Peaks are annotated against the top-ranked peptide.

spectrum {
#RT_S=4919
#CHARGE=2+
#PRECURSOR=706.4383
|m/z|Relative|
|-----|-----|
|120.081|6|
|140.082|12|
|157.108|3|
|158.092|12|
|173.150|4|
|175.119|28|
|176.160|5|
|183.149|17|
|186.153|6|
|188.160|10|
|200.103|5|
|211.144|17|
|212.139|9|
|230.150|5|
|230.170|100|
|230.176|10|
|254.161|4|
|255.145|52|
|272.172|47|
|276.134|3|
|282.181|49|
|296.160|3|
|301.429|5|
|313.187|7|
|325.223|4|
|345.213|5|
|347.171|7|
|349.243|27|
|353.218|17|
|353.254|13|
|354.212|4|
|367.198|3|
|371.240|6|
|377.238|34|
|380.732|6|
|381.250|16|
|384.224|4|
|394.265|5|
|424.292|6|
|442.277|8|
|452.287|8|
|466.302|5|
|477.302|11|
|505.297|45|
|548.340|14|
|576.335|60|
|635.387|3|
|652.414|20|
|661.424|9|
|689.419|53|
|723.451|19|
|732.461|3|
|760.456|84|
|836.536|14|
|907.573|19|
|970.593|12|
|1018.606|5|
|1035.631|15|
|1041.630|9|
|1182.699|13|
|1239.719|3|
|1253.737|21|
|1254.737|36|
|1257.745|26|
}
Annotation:
120.08 → Imm-F
157.11 → y1-H2O
158.09 → y1-NH3
175.12 → y1
183.15 → internal PL-CO
200.10 → internal QA
211.14 → internal PL
230.17 → intact tag
254.16 → y2-H2O
255.15 → y2-NH3
272.17 → y2
282.18 → internal IAP
313.19 → internal QAI
349.24 → a1
353.22 → internal AIAP
354.21 → y3-NH3
371.24 → y3
377.24 → b1
381.25 → internal PLAV
384.22 → internal QAIA
442.28 → y4
477.30 → a2
505.30 → b2
548.34 → a3
576.34 → b3
635.39 → y6-NH3
652.41 → y6
661.42 → a4
689.42 → b4
723.45 → y7
732.46 → a5
760.46 → b5
836.54 → y8
907.57 → y9
970.59 → b7
1018.61 → y10-NH3
1035.63 → y10
1041.63 → b8
First choice: [TMT6plex]-FQAIAPLAVPR
ID confidence: 99%
Mods: a TMT 6/10/11-plex tag on the N-terminus | Formula: C64[13C]4H111N16[15N]O15 | Backbone bonds with an ion: 9 of 10 | Observed mass: 1410.862 Da | Order not shown by the fragments: P6-L7

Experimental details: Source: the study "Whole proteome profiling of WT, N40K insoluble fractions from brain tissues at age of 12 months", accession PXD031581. Species sampled: Mus musculus. Sample details: run type: fraction series; material: hippocampus; time: 12 months of age; extract: RIPA-insoluble fraction (8 M urea, 2% SDS); tmt mix: wild type and N40K transgenic; fraction: 34. The proteins were cleaved with trypsin. Recorded with HCD fragmentation (instrument: Q Exactive HF).